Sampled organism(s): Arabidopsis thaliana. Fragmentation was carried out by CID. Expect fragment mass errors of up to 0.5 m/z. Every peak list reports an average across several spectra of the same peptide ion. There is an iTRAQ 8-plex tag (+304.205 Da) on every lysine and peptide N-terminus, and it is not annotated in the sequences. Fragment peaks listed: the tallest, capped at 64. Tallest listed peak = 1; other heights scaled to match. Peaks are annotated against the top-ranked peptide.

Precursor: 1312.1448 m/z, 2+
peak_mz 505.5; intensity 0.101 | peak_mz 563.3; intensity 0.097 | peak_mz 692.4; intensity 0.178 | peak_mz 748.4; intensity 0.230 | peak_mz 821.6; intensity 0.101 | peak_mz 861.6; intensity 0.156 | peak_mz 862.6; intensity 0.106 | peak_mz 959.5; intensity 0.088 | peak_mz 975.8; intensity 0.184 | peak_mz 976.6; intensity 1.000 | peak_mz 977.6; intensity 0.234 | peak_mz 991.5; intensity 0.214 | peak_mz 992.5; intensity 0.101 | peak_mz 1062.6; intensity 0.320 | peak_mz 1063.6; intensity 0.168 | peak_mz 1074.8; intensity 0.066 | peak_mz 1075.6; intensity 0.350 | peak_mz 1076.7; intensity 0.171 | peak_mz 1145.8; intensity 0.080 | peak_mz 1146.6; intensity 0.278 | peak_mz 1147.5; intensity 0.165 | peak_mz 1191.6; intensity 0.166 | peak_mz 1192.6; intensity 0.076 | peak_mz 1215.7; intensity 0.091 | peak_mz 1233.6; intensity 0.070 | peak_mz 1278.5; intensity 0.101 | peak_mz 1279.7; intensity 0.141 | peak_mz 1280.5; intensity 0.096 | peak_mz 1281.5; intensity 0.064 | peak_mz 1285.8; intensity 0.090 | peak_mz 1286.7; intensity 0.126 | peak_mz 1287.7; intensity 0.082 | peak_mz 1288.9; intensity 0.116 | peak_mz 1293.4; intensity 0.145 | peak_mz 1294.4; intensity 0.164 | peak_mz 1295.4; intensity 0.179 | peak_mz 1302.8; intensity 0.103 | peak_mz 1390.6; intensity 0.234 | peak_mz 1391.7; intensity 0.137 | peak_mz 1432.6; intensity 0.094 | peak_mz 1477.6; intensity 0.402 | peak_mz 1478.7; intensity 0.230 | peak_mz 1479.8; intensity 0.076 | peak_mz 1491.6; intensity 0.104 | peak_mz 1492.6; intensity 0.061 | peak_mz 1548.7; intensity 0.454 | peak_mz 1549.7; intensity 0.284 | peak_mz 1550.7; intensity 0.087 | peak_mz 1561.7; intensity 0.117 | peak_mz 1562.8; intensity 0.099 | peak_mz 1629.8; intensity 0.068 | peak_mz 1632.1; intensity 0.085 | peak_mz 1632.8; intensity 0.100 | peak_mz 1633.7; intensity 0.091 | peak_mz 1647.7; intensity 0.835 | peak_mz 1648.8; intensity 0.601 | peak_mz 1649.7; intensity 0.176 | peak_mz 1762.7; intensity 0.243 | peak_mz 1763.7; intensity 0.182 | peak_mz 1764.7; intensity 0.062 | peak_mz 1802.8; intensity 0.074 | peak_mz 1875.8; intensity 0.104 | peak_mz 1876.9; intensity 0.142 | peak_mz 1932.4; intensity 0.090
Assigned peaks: b2 at 505.5; y5 at 563.3; y6 at 692.4; b4 at 748.4; y7 at 821.6; b5 at 861.6; b5 13C at 862.6; b6-NH3 at 959.5; b6 at 976.6; b6 13C at 977.6; y9 at 991.5; y9 13C at 992.5; y10 at 1062.6; y10 13C at 1063.6; b7 at 1075.6; b7 13C at 1076.7; b8 at 1146.6; b8 13C at 1147.5; y11 at 1191.6; y11 13C at 1192.6; b9-H2O at 1215.7; b9 at 1233.6; b10-H2O at 1286.7; y13 at 1390.6; y13 13C at 1391.7; b11 at 1432.6; y14 at 1477.6; y14 13C at 1478.7; y15 at 1548.7; y15 13C at 1549.7; b12 at 1561.7; b12 13C at 1562.8; y16-H2O at 1629.8; b13 at 1632.8; b13 13C at 1633.7; y16 at 1647.7; y16 13C at 1648.8; y17 at 1762.7; y17 13C at 1763.7; b15 at 1802.8; y18 at 1875.8; y18 13C at 1876.9
Shortlist:
1) AENELDVASAQEAGLEESMVAR (confidence 99%)
Elemental formula: C101[13C]7H179N30[15N]O42S
Theoretical neutral mass: 2622.2750 Da
Cleavages seen: 13 of 21
From protein: Delta-1-pyrroline-5-carboxylate synthase A (P5CSA, P54887)
Species: Arabidopsis thaliana